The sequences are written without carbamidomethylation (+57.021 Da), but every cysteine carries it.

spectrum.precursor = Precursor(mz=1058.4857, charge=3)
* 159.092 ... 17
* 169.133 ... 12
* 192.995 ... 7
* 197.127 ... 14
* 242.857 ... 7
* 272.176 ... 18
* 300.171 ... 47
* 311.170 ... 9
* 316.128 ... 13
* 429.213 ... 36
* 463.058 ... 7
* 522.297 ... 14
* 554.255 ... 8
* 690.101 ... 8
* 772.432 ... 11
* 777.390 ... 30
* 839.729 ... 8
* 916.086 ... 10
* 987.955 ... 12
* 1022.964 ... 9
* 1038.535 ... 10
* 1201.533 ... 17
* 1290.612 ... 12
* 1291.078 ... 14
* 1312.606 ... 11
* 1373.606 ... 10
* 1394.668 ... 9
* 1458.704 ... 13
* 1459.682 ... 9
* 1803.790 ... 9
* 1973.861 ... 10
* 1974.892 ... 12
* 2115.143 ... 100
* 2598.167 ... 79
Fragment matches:
y4	522.297
y6 +HI	772.432
y8 +HE	1038.535
y12	1458.704
y15 +DDD	1803.790
y17 +GL	1973.861
y18^2+ +A	1022.964
y23	2598.167
b2 +LW	300.171
b3 +E	429.213
b21^2+	1201.533
y23-NH3^2+	1291.078
a2	272.176
int(PV-CO)	169.133
int(PV)	197.127
int(PVN)	311.170
int(WE)	316.128
int(PVNNE)	554.255
imm W	159.092
Best hit: LWEFPVNNEAGLDDDGSEFHEHIFLDK, high, 90%
Mods: none; Formula: C144H201N35O47; Error: -1.9 ppm; Share of listed intensity explained: 59%; Backbone bonds with an ion: 10 of 26; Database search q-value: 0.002; Protein match: Small ribosomal subunit protein mS31 (Mrps31, Q61733); Organism: Mus musculus

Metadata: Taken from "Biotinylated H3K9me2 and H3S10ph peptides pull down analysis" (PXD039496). Sample organism: Mus musculus. Proteins were digested with trypsin. Data acquired on Orbitrap Fusion Lumos. Note that fragments of known charge are reported as if singly charged.